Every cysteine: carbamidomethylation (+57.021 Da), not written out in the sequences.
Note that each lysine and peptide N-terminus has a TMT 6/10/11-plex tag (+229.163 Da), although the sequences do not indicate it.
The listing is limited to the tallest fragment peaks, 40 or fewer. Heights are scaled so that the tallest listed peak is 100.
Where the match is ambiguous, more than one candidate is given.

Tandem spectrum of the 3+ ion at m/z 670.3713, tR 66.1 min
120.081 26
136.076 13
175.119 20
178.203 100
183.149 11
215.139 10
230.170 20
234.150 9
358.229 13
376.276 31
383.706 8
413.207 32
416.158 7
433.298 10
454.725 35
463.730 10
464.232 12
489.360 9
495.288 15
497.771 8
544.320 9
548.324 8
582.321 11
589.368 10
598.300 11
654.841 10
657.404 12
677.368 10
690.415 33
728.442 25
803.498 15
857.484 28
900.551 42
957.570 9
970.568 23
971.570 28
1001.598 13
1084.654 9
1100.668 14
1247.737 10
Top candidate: QHSQDTLLEALQQLR
ID confidence: near certain
Modifications: only the fixed ones
Precursor error: +0.8 ppm
Explained intensity: 39%
Bond coverage: 11 of 14
Taxon: Mus musculus
Peak labels:
- 175.119: y1
- 230.170: tag ion
- 358.229: b1
- 413.207: b5++
- 454.725: b6-H2O++
- 463.730: b6++
- 495.288: b2
- 544.320: y4
- 582.321: b3
- 657.404: y5
- 728.442: y6
- 857.484: y7
- 970.568: y8
- 971.570: y8 iso1

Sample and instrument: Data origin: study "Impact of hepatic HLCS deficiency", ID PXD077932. organism=Mus musculus. Experimental condition: run type: fraction series; material: liver; genotype: Hlcs floxed; time: 24 h fasted; tmt mix: eGFP-injected control and iCre-injected Hlcs liver knockout; fraction: 4. Protein digestion was performed with trypsin. The instrument in this experiment was Orbitrap Fusion Lumos; ions were fragmented by HCD.